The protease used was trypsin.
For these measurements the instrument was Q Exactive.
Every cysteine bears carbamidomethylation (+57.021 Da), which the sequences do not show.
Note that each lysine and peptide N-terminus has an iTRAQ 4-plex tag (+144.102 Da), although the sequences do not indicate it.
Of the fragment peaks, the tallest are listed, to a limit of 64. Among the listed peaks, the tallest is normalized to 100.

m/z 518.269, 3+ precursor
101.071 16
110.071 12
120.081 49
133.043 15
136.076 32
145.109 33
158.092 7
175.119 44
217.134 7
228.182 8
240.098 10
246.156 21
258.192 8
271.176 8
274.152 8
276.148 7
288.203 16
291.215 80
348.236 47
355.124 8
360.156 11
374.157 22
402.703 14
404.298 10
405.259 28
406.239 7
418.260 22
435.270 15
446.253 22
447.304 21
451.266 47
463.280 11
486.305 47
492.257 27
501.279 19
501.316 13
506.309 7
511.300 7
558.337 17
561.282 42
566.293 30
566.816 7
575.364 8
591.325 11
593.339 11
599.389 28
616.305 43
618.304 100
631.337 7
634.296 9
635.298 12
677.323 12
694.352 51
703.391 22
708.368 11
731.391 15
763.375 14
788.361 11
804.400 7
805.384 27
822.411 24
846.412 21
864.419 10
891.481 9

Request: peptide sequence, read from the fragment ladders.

The precursor sits at m/z 518.269 with charge 3+, so the neutral mass is 1551.785 Da.

y series from the C-terminal end, starting value H2O + H+ (19.018):
y1 175.119: +156.101 = R
y2 288.203: +113.084 = L/I
y3 451.266: +163.063 = Y
y4 566.293: +115.027 = D
y5 694.352: +128.059 = Q
y6 822.411: +128.059 = Q
How far from the last y ion to MH+? 730.38 = a gap, not read here

Reading from the N-terminal end, the b series starts at a proton (1.007):
b1 276.148: +275.141 = M with the terminal +144.10
b3 446.253: +170.105 = perhaps A + V, or G + L/I (order unknown)
b4 561.282: +115.029 = D
b5 618.304: +57.022 = G
b6 731.391: +113.087 = L/I

Reading, N- to C-terminus: M[170.105]DGLQQDYLR (unresolved stretches are given as masses). Any L could be I.

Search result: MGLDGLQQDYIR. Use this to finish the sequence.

The gap of 170.105 is GL, calculated 170.106.
Peptide mass: 1551.784 Da (calculated).

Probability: 99%
What each peak is: 101.07 imm Q | 136.08 imm Y | 145.11 cleaved tag | 158.09 y1-NH3 | 175.12 y1 | 271.18 y2-NH3 | 276.15 b1 | 288.20 y2 | 402.70 y6-H2O^2+ | 418.26 a3 | 446.25 b3 | 451.27 y3 | 561.28 b4 | 566.29 y4 | 618.30 b5 | 677.32 y5-NH3 | 694.35 y5 | 703.39 a6 | 731.39 b6 | 804.40 y6-H2O | 805.38 y6-NH3 | 822.41 y6